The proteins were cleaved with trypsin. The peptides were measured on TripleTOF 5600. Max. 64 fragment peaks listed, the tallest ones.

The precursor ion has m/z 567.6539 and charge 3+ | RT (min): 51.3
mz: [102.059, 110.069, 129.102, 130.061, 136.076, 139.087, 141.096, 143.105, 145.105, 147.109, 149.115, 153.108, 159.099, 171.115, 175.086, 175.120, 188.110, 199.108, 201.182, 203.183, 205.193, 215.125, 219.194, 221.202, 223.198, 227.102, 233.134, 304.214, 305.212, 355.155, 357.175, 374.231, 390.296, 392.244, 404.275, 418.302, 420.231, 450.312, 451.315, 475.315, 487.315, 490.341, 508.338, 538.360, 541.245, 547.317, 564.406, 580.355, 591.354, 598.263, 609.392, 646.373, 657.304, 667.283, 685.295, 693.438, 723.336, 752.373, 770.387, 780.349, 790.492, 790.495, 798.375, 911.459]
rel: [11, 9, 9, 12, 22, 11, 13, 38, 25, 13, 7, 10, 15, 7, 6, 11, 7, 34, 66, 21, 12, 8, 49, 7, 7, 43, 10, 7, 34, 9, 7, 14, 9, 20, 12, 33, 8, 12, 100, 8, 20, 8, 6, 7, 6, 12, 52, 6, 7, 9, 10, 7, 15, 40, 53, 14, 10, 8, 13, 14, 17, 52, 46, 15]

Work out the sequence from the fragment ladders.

From precursor m/z 567.6539 and charge 3+, the neutral mass comes to 1699.940 Da.

The y series goes from the C-terminus, and its starting value is water plus a proton (19.018):
y1 451.315: +432.297 = K(+304.21)
y2 564.406: +113.091 = L/I
y3 693.438: +129.032 = E
y4 790.495: +97.057 = P
Delta (MH+ - last y): 910.45 = a gap, left open

b series, read from the N-terminus, beginning at a proton (1.007):
b1 392.244: +391.237 = S with the terminal +304.21
b2 541.245: +149.001 = C(+45.99)
b3 598.263: +57.018 = G
b4 685.295: +87.032 = S
b5 798.375: +113.080 = L/I
b6 911.459: +113.084 = L/I

The peptide [+304.2054]-SC[+45.9877]GSLLPELK[+304.2054] is the match, with a theoretical mass of 1699.946 Da. These steps cannot tell L from I.

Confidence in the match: 99%
Fragment matches:
  451.315 y1
  564.406 y2
  693.438 y3
  790.495 y4
  392.244 b1
  541.245 b2
  598.263 b3
  685.295 b4
  798.375 b5
  911.459 b6
  667.283 b4-H2O
  770.387 a5
  305.212 whole tag